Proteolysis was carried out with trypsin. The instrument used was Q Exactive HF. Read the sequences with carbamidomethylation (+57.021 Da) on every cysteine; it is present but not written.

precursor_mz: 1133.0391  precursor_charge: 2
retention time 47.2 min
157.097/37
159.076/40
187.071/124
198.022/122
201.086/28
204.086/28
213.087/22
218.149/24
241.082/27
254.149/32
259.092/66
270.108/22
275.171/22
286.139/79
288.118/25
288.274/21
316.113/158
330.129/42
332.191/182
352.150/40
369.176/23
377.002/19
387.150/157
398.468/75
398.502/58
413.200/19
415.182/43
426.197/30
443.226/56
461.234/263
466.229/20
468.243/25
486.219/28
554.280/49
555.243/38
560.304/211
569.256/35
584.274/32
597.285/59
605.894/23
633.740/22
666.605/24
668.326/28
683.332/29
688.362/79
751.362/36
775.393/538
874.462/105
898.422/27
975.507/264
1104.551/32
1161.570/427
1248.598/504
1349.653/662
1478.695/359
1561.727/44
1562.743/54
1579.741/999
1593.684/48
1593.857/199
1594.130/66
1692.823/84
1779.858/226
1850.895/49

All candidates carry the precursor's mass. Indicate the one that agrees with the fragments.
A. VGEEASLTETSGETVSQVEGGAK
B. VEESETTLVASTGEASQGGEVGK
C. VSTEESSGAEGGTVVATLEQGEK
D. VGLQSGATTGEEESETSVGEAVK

Best fit: A
Counting the matched b and y ions gives 22 for A, 0 for B, 2 for C and 1 for D.

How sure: very high, 99%
Peak labels:
mz,ion
1579.741,y16
1349.653,y14
775.393,y8
1248.598,y13
1161.570,y12
1478.695,y15
975.507,y10
461.234,y5
1779.858,y18
560.304,y6
332.191,y4
316.113,internal GEE
387.150,internal GEEA
187.071,internal GE
874.462,y9
1692.823,y17
688.362,y7
286.139,b3
259.092,internal EE
443.226,y5-H2O
1562.743,y16-H2O iso1
1850.895,y19
1561.727,y16-H2O
415.182,b4
330.129,internal EEA
159.076,internal AS
555.243,b6-H2O
157.097,b2
1104.551,y11
486.219,b5
201.086,internal EA
668.326,b7-H2O
241.082,internal EE-H2O
288.118,internal EAS
218.149,y2
270.108,internal EAS-H2O
275.171,y3